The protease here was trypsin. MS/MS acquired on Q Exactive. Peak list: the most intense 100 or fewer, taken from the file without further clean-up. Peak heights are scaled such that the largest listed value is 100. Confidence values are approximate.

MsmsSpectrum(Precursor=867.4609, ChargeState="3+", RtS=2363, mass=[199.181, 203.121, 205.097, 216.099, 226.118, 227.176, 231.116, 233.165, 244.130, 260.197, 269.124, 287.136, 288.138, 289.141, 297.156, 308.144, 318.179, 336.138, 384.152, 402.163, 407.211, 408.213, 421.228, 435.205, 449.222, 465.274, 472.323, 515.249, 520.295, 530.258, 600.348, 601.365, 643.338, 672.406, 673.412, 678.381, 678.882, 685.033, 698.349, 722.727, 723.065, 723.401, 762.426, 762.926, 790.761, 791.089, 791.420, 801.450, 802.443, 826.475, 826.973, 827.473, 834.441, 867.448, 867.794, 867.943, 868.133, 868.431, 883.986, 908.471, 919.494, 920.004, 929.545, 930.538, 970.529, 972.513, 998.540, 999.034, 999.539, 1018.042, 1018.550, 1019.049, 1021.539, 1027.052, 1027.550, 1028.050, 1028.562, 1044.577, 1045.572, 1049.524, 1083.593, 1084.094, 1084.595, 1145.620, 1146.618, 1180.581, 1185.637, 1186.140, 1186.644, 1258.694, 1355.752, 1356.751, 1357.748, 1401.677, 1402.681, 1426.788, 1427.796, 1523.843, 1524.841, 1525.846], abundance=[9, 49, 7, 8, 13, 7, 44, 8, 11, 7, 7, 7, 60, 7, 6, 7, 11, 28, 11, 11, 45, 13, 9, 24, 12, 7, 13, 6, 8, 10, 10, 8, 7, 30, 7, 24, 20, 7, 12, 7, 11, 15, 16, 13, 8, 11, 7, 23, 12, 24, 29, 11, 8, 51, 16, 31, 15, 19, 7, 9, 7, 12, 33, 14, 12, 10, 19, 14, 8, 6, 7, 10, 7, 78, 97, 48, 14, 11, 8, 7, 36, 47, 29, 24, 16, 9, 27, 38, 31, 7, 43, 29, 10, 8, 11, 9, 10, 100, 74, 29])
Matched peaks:
m/z 199.181: internal-IL-CO
m/z 203.121: a2
m/z 205.097: internal-GF
m/z 216.099: internal-GGT
m/z 227.176: internal-IL
m/z 231.116: b2
m/z 244.130: internal-DK
m/z 287.136: internal-GGTA
m/z 288.138: b3
m/z 289.141: b3 M+1
m/z 318.179: internal-GFI
m/z 336.138: internal-MGF
m/z 407.211: a4
m/z 408.213: a4 M+1
m/z 435.205: b4
m/z 449.222: internal-MGFI
m/z 465.274: y8^2+
m/z 472.323: y4
m/z 601.365: y5
m/z 672.406: y6
m/z 673.412: y6 M+1
m/z 678.381: y12^2+
m/z 678.882: y12^2+ M+1
m/z 762.426: y14^2+
m/z 762.926: y14^2+ M+1
m/z 790.761: y23^3+
m/z 791.089: y23^3+ M+1
m/z 791.420: y23^3+ M+2
m/z 801.450: y7
m/z 826.475: y15^2+
m/z 826.973: y15^2+ M+1
m/z 827.473: y15^2+ M+2
m/z 834.441: y24^3+
m/z 883.986: y16^2+
m/z 919.494: y17^2+
m/z 929.545: y8
m/z 998.540: y19^2+
m/z 999.034: y19^2+ M+1
m/z 999.539: y19^2+ M+2
m/z 1018.042: y20-H2O^2+
m/z 1018.550: y20-H2O^2+ M+1
m/z 1019.049: y20-H2O^2+ M+2
m/z 1027.052: y20^2+
m/z 1027.550: y20^2+ M+1
m/z 1028.050: y20^2+ M+2
m/z 1044.577: y9
m/z 1045.572: y9 M+1
m/z 1083.593: y21^2+
m/z 1084.094: y21^2+ M+1
m/z 1084.595: y21^2+ M+2
m/z 1145.620: y10
m/z 1146.618: y10 M+1
m/z 1185.637: y23^2+
m/z 1186.140: y23^2+ M+1
m/z 1186.644: y23^2+ M+2
m/z 1258.694: y11
m/z 1355.752: y12
m/z 1356.751: y12 M+1
m/z 1357.748: y12 M+2
m/z 1426.788: y13
m/z 1427.796: y13 M+1
m/z 1523.843: y14
m/z 1524.841: y14 M+1
m/z 1525.846: y14 M+2
Best hit: VMGFIGGTADKPAPITDKEAEAILR (99%)
Modified residues: none
Precursor mass error: -2.7 ppm
Explained intensity: 78%
Order not shown by the fragments: G7-T8, A22-R25